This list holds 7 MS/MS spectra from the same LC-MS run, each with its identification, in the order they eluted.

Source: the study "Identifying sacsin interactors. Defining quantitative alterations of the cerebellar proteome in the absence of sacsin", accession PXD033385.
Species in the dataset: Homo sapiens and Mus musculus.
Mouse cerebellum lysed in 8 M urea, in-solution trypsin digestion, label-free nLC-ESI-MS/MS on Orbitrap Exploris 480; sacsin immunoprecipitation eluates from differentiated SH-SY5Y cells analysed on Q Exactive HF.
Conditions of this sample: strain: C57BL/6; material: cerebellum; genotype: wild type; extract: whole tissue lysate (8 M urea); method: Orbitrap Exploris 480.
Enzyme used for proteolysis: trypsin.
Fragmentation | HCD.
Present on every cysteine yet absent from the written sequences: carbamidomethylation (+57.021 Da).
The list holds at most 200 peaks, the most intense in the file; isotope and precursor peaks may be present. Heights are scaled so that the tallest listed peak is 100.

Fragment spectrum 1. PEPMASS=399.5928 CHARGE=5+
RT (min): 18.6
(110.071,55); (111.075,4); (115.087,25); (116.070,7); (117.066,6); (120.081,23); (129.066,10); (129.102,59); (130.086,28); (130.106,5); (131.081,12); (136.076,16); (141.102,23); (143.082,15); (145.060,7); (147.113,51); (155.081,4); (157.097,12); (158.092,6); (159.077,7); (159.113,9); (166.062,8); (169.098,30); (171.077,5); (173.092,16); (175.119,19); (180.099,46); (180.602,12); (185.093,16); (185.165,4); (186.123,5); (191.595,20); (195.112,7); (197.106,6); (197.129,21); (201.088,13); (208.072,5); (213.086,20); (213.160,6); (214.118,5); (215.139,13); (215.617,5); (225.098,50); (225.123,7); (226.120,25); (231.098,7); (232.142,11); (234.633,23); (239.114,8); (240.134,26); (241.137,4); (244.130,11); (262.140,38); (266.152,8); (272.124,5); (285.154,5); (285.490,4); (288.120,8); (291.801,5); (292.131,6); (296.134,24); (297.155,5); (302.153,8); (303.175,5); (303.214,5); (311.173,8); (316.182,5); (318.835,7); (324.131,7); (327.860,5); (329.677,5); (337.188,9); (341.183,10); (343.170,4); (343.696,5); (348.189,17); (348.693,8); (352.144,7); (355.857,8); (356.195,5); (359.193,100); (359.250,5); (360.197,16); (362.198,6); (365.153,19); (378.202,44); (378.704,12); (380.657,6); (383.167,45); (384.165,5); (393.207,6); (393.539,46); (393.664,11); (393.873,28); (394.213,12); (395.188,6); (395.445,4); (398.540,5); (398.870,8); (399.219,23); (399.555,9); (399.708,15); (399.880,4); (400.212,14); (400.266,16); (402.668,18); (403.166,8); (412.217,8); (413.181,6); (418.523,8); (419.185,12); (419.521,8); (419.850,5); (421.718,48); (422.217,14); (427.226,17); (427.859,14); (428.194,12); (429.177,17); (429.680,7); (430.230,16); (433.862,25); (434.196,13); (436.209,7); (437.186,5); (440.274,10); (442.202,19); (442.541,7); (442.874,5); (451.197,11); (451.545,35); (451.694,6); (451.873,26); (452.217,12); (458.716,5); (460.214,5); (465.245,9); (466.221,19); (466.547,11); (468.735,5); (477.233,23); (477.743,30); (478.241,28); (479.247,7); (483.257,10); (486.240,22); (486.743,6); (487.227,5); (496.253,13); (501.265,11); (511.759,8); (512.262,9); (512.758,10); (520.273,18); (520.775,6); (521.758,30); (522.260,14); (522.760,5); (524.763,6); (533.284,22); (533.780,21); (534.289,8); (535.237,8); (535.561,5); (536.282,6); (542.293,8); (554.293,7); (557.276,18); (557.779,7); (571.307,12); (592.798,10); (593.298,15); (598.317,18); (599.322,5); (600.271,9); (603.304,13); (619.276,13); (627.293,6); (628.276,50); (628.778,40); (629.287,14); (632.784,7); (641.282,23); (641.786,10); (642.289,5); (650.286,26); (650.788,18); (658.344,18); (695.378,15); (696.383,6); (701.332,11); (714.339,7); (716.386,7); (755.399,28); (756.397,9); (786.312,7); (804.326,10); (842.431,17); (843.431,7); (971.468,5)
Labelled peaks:
imm. H: 110.071
imm. H 13C: 111.075
y1-H2O: 129.102
y1-NH3: 130.086
y1-H2O 13C: 130.106
y1: 147.113
y3²⁺: 180.099
y3²⁺ 13C: 180.602
a2: 197.106
y4²⁺: 215.617
b2: 225.098
internal-PAA: 240.134
internal-PAA 13C: 241.137
y2-H2O: 244.130
y2: 262.140
internal-PPA: 266.152
b3: 296.134
b6²⁺: 297.155
internal-PPAA: 337.188
y3-H2O: 341.183
y7²⁺: 348.189
y7²⁺ 13C: 348.693
y3: 359.193
y3 13C: 360.197
b4-H2O: 365.153
b4: 383.167
y4-H2O: 412.217
y4: 430.230
b12³⁺: 433.862
b12³⁺ 13C: 434.196
y5-H2O: 483.257
b5: 496.253
y5: 501.265
b10²⁺: 535.237
b6: 593.298
y6: 598.317
y6 13C: 599.322
b12-H2O²⁺: 641.282
b12-H2O²⁺ 13C: 641.786
b12-H2O²⁺ 13C2: 642.289
b12²⁺: 650.286
b12²⁺ 13C: 650.788
y7: 695.378
y7 13C: 696.383
y13²⁺: 701.332
Plausible peptides:
* SHASLPSDHHETPPAAPDK (prob. 99%)
Explained intensity: 33%
Source protein: Neural cell adhesion molecule L1-like protein (Chl1, P70232)
Position in protein: 695-713

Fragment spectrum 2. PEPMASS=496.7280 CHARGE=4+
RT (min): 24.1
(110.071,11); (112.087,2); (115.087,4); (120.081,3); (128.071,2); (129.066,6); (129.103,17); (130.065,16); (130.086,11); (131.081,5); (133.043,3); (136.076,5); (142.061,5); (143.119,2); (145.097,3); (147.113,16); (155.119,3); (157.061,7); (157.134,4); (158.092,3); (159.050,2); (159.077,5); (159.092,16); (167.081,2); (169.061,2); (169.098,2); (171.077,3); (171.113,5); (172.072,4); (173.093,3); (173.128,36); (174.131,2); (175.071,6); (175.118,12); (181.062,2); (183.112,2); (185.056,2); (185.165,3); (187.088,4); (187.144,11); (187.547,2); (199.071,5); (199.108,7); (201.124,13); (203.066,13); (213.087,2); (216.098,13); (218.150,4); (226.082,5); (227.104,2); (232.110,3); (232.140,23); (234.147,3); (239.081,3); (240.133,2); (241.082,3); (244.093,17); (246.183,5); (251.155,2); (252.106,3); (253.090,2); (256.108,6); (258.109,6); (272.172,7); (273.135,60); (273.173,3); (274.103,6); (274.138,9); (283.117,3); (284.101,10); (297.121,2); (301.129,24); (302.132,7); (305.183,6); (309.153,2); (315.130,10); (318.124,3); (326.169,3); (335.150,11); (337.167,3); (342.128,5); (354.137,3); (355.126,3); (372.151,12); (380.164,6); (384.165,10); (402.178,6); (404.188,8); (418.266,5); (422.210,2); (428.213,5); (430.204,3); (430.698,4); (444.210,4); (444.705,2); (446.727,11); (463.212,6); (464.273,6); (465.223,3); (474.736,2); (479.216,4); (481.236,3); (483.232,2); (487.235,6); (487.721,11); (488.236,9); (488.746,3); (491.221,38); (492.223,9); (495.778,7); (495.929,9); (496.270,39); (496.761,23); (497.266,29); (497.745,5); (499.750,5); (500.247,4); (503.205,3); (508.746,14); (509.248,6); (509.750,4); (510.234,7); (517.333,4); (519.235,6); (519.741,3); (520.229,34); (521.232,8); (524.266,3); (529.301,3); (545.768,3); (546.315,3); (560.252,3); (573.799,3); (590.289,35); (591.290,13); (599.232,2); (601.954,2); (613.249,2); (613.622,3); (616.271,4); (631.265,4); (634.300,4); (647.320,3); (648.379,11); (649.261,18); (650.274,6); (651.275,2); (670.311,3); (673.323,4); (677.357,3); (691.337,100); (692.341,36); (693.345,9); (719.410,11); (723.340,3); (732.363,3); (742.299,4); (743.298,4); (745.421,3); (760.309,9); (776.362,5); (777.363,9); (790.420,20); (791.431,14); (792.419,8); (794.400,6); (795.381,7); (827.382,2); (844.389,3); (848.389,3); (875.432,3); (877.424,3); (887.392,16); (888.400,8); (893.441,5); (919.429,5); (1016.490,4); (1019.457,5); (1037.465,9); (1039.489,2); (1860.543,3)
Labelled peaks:
imm. H: 110.071
imm. R-NH3: 112.087
imm. C(cam): 133.043
y1-NH3: 158.092
y1: 175.118
a2: 216.098
b2-H2O: 226.082
y3²⁺: 232.110
b2: 244.093
y4-NH3²⁺: 252.106
b3-H2O: 297.121
b3: 315.130
y2-NH3: 318.124
y2: 335.150
y6-H2O²⁺: 380.164
b4: 428.213
y3: 463.212
y4-NH3: 503.205
b10-H2O²⁺: 510.234
b10²⁺: 519.235
b10²⁺ 13C: 519.741
y4: 520.229
y4 13C: 521.232
b11-NH3²⁺: 560.252
y5-H2O: 631.265
y6-NH3: 760.309
b10-H2O: 1019.457
b10: 1037.465
Plausible peptides:
* NEAIQAAHDSVAQEGQCR (prob. 99%)
Explained intensity: 14%
Source protein: Ubiquitin carboxyl-terminal hydrolase isozyme L1 (Uchl1, Q9R0P9)
Position in protein: 136-153
Probably co-isolated: SDAAMTVAVK (2+, m/z 496.76): y1 147.113, b2 203.066, y2 246.183, b3 274.103, y5 517.333, y6 648.379, y7 719.410

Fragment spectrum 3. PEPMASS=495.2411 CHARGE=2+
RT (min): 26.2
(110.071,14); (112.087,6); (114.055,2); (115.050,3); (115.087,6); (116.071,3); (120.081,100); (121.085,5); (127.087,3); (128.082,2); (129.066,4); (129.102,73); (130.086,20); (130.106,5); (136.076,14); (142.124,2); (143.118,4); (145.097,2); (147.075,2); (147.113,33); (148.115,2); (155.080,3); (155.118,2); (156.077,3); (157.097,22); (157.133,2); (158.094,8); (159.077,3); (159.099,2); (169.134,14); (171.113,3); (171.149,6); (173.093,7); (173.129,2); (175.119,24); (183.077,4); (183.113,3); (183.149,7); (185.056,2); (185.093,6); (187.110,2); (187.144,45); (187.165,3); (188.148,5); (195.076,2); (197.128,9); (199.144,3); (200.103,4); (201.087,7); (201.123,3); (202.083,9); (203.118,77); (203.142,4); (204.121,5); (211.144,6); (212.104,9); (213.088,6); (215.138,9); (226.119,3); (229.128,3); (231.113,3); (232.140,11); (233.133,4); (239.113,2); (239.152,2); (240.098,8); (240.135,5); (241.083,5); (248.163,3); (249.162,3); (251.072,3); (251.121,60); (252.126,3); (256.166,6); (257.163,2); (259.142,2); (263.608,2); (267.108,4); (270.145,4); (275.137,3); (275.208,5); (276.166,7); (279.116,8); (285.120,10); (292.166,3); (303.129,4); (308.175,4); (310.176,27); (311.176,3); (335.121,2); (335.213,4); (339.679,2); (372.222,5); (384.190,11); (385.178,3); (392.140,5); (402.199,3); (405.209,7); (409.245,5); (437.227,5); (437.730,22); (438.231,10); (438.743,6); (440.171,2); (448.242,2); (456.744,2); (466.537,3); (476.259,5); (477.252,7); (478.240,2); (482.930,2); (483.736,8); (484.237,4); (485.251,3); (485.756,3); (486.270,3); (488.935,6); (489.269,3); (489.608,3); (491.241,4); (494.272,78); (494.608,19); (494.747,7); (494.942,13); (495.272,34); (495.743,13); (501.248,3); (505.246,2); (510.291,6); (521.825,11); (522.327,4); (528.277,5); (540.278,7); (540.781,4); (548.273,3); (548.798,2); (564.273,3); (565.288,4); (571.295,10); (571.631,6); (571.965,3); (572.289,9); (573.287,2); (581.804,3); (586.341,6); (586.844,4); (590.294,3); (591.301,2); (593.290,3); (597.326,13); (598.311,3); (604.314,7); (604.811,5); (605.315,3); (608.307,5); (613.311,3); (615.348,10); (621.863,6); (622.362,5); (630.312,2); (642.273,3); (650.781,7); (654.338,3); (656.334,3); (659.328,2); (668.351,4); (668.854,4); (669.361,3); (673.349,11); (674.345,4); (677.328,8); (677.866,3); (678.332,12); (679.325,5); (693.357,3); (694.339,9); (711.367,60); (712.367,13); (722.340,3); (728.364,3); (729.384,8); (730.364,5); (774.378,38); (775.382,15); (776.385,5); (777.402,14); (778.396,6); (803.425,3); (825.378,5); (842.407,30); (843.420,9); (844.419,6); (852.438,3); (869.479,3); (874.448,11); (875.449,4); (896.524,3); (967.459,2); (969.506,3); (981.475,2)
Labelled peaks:
imm. F: 120.081
imm. F 13C: 121.085
y1-H2O: 129.102
y1-NH3: 130.086
y1-H2O 13C: 130.106
imm. Y: 136.076
y1: 147.113
y1 13C: 148.115
a2: 251.121
a2 13C: 252.126
b2: 279.116
internal-NST-H2O: 285.120
y2-H2O: 292.166
internal-NST: 303.129
y2: 310.176
y2 13C: 311.176
internal-NSTV: 402.199
y3: 409.245
y4: 510.291
y5: 597.326
y6-H2O: 693.357
y6-NH3: 694.339
y6: 711.367
y6 13C: 712.367
y7-NH3: 825.378
y7: 842.407
Plausible peptides:
* FMNSTVYK (prob. 99%)
Explained intensity: 31%
Source protein: Regulator of G-protein signaling 20 (Rgs20, Q9QZB1)
Position in protein: 219-226

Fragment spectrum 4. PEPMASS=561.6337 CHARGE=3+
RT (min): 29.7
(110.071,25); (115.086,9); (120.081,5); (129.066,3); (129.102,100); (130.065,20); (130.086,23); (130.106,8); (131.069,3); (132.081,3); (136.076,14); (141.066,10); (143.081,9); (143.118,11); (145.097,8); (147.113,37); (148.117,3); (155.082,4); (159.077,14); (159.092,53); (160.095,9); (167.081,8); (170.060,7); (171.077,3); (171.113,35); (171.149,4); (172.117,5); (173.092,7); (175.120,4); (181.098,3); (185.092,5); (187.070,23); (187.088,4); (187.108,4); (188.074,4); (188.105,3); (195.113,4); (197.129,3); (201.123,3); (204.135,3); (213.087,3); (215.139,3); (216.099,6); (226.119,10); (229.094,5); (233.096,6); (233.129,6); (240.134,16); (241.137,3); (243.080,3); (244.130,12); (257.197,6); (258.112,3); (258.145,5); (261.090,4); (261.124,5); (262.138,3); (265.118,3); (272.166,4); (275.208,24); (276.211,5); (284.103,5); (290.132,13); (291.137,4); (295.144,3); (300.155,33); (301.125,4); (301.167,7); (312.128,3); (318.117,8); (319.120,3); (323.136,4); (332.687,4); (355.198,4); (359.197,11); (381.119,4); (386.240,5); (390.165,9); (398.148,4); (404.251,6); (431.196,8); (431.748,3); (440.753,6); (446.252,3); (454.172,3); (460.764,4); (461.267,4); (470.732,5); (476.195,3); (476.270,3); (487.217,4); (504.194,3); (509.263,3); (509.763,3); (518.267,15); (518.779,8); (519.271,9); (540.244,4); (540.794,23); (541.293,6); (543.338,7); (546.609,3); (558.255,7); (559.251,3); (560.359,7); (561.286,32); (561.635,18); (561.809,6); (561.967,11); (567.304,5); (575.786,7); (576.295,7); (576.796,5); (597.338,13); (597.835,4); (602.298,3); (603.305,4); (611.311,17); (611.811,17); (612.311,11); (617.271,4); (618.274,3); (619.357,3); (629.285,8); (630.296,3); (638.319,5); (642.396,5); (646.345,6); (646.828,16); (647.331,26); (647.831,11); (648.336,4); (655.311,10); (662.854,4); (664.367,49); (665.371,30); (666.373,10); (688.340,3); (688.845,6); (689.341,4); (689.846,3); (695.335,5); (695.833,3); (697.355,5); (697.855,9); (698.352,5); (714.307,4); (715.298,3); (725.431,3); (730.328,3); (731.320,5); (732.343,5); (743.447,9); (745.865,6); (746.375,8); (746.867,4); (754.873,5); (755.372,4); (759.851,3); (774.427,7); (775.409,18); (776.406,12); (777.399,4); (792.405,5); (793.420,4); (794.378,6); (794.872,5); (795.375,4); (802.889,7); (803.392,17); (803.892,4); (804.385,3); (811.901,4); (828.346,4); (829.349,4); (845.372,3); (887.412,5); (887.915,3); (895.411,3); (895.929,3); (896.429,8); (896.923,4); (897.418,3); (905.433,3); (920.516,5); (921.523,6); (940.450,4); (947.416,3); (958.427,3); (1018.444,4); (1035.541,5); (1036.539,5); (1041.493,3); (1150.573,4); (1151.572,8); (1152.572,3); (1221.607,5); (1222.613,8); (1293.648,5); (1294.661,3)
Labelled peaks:
imm. H: 110.071
y1-H2O: 129.102
y1-NH3: 130.086
y1-H2O 13C: 130.106
y1: 147.113
y1 13C: 148.117
y2-H2O: 244.130
y2: 262.138
b5²⁺: 272.166
y3: 359.197
b8-H2O²⁺: 431.748
b8²⁺: 440.753
y8²⁺: 470.732
b9²⁺: 476.270
b10²⁺: 540.794
b10²⁺ 13C: 541.293
precursor³⁺: 561.635
precursor³⁺ 13C: 561.967
b11²⁺: 597.338
b11²⁺ 13C: 597.835
b6: 642.396
b12²⁺: 662.854
b7-H2O: 725.431
b7: 743.447
y7: 803.392
y8: 940.450
y9: 1041.493
Plausible peptides:
* RSSVLVTHAELMPDK (prob. 99%)
Explained intensity: 23%
Source protein: DmX-like protein 2 (Dmxl2, Q8BPN8)
Position in protein: 324-338

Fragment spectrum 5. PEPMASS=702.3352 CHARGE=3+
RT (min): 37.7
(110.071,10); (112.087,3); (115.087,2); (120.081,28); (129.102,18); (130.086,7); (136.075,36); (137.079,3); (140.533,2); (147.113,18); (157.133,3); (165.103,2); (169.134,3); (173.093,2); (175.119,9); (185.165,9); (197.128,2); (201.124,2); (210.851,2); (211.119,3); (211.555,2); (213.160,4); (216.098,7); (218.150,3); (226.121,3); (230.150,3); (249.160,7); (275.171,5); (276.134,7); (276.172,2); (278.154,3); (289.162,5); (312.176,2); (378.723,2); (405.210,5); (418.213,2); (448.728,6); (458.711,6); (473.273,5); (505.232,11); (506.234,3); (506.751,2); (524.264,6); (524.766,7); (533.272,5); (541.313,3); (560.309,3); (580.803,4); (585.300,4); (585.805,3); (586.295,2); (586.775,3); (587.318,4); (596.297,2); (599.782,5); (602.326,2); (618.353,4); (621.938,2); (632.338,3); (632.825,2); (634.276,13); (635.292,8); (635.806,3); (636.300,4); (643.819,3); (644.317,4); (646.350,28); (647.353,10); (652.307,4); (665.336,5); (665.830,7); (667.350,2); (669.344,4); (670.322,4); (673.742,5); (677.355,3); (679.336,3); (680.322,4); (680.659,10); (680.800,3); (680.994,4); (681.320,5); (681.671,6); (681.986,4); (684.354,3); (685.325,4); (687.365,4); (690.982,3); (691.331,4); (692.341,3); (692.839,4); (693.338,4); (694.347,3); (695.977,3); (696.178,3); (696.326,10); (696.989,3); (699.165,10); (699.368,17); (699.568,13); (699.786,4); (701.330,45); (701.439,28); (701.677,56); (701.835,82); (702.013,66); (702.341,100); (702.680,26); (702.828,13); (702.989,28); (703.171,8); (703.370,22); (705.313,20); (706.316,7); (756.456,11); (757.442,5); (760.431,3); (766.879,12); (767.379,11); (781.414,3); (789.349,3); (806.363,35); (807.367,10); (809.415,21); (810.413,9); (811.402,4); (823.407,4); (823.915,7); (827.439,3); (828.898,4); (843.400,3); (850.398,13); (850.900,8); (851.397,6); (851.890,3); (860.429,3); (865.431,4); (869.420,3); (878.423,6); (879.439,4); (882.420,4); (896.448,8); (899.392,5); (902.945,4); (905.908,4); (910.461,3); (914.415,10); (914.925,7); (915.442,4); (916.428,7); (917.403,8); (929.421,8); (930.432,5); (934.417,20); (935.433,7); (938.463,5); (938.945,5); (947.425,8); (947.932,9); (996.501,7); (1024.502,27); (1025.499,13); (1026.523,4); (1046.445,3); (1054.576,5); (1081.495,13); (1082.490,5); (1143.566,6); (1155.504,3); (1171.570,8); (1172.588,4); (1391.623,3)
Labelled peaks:
imm. R-NH3: 112.087
imm. F: 120.081
imm. Y: 136.075
imm. Y 13C: 137.079
internal-TA: 173.093
y1: 175.119
internal-SQ: 216.098
internal-QF: 276.134
y2: 289.162
b7²⁺: 405.210
b8²⁺: 448.728
y8-H2O²⁺: 458.711
y4: 505.232
y4 13C: 506.234
b5: 533.272
b10²⁺: 586.295
a6: 618.353
y5: 634.276
b6: 646.350
b6 13C: 647.353
precursor-H2O³⁺: 696.326
y6: 705.313
y6 13C: 706.316
a7: 781.414
y7-NH3: 789.349
y7: 806.363
y7 13C: 807.367
b7: 809.415
b7 13C: 810.413
b8-H2O: 878.423
b8: 896.448
y8-NH3: 917.403
y8: 934.417
b9: 1024.502
b9 13C: 1025.499
y9: 1081.495
y9 13C: 1082.490
b10: 1171.570
Plausible peptides:
* RSTSTLYSQFQTAESENR (prob. 99%)
Explained intensity: 28%

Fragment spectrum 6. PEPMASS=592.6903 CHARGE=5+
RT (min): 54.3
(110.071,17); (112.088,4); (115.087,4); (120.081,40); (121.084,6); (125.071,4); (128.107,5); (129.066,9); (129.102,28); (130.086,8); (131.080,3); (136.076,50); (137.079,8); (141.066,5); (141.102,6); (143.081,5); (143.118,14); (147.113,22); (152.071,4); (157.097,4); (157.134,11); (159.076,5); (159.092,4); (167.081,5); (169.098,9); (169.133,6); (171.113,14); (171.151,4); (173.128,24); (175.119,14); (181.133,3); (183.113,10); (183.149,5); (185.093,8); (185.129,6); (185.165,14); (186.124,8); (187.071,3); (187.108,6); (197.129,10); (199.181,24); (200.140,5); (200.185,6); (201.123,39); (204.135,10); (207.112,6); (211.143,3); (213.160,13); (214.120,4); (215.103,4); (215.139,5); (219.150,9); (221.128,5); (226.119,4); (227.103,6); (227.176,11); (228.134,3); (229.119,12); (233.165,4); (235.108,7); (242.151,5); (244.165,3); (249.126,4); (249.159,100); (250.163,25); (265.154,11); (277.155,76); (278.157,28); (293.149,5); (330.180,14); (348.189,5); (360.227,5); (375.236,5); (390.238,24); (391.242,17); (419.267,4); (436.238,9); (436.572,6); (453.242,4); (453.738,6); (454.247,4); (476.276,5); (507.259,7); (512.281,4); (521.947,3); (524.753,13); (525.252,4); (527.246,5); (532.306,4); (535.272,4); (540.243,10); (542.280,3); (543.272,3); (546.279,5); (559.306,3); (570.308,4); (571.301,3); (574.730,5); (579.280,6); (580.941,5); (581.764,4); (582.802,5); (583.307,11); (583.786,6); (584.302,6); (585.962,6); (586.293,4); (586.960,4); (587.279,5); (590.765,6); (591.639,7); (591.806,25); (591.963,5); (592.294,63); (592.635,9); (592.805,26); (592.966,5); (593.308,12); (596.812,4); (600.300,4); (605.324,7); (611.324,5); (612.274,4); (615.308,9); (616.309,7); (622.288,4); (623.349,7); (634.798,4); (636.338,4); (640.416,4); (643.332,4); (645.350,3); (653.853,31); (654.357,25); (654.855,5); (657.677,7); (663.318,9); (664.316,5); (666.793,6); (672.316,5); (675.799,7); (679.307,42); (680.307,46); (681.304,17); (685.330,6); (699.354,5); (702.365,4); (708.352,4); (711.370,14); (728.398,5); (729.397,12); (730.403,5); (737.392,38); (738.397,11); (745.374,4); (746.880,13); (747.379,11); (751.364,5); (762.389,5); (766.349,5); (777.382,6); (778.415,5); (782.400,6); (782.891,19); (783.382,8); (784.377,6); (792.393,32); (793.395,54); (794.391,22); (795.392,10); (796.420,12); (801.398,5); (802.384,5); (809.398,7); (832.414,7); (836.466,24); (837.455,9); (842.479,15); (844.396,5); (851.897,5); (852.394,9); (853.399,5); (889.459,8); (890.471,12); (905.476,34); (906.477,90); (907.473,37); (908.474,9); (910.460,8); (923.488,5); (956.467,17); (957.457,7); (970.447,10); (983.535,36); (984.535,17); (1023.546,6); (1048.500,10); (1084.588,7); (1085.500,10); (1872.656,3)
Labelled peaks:
imm. H: 110.071
imm. R-NH3: 112.088
imm. F: 120.081
imm. F 13C: 121.084
a2: 157.134
y1: 175.119
b2: 185.129
y5²⁺: 330.180
y11³⁺: 436.238
y11³⁺ 13C: 436.572
y8²⁺: 512.281
b10²⁺: 540.243
y4: 546.279
b11-H2O²⁺: 581.764
b11²⁺: 590.765
y10-NH3²⁺: 596.812
y10²⁺: 605.324
y11-NH3²⁺: 645.350
y11²⁺: 653.853
y11²⁺ 13C: 654.357
y11²⁺ 13C2: 654.855
b13-H2O²⁺: 675.799
b6: 679.307
y12-H2O²⁺: 702.365
y12²⁺: 711.370
y13²⁺: 746.880
y13²⁺ 13C: 747.379
y6-H2O: 778.415
y6: 796.420
y16²⁺: 890.471
y7: 910.460
y8: 1023.546
Plausible peptides:
* IAQNDHDLGDTSTVADPSVINHLFSHR (prob. 99%)
Explained intensity: 16%
Source protein: Acetyl-coenzyme A synthetase, cytoplasmic (Acss2, Q9QXG4)
Position in protein: 670-696
Probably co-isolated: YIIIGDM(ox)GVGK (2+, m/z 591.32): y1 147.113, y2 204.135, b2 277.155, b3 390.238, y5 507.259, y6 622.288, y8 792.393, y9 905.476

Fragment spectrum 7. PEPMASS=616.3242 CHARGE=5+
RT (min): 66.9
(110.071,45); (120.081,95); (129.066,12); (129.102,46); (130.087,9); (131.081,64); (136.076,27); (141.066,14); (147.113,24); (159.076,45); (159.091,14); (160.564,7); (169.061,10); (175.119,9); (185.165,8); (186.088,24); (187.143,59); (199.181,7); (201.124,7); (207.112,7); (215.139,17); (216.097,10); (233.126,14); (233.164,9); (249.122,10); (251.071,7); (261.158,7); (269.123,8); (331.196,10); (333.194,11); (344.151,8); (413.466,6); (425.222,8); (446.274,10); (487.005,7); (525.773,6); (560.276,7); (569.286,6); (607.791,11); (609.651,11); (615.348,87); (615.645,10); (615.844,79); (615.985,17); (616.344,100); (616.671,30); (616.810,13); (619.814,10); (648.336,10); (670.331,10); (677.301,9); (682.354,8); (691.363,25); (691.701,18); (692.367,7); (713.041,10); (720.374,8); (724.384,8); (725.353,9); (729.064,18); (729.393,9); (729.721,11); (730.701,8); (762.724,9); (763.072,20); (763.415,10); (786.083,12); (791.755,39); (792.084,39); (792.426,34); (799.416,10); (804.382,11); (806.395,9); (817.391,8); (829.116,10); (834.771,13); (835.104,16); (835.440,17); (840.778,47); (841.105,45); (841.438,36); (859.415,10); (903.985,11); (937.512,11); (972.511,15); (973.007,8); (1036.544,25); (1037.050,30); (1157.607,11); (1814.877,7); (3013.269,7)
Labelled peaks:
imm. H: 110.071
imm. F: 120.081
internal-AG: 129.066
y1-H2O: 129.102
y1-NH3: 130.087
a2: 131.081
b2-H2O: 141.066
y1: 147.113
b2: 159.076
imm. W: 159.091
internal-GQ: 186.088
internal-TL-CO: 187.143
internal-TV: 201.124
internal-TL: 215.139
b3: 216.097
internal-LF-CO: 233.164
internal-LF: 261.158
y2: 333.194
b4: 344.151
y3: 446.274
y18³⁺: 691.363
y18³⁺ 13C: 691.701
y19³⁺: 729.064
y19³⁺ 13C: 729.393
y19³⁺ 13C2: 729.721
y21³⁺: 791.755
y21³⁺ 13C: 792.084
y22³⁺: 840.778
y15²⁺: 903.985
y16²⁺: 972.511
y16²⁺ 13C: 973.007
y18²⁺: 1036.544
y18²⁺ 13C: 1037.050
y9: 1157.607
Plausible peptides:
* SAGQTLFSTIGAHGTLLQHSTWHTVIWK (prob. 90%)
Explained intensity: 48%